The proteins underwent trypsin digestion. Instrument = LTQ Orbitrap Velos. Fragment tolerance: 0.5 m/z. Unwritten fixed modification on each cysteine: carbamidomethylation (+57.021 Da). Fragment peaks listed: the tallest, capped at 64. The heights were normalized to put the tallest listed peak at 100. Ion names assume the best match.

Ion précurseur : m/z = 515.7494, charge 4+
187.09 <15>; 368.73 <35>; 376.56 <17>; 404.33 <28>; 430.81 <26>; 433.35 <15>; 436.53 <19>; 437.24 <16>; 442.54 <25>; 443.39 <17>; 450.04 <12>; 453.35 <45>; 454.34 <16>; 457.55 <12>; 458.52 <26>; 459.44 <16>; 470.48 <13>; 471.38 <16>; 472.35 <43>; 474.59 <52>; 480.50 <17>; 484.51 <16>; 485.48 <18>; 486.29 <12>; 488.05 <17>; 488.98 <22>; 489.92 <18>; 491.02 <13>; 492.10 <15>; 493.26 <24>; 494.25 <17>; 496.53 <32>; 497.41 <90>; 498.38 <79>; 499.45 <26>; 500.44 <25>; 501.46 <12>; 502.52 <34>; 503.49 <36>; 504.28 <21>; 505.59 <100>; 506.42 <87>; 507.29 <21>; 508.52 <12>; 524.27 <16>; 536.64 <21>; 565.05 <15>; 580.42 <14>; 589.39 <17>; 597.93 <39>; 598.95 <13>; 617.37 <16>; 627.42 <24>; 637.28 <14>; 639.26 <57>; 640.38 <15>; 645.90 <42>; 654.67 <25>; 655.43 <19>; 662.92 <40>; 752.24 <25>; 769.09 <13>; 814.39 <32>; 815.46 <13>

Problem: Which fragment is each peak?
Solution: 497.41 is b_10^2+, 639.26 is y_5, 453.35 is y_3, 662.92 is y_12^2+, 368.73 is b_7^2+, 404.33 is b_8^2+, 752.24 is y_6, 627.42 is y_11^2+, 454.34 is y_3 13C, 524.27 is y_4, 640.38 is y_5 13C, 637.28 is b_6, 769.09 is b_15^2+

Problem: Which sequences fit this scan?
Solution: HANPCGVAVSTTILDAYDR
Posterior probability: 99%
Alternative assignments: nothing close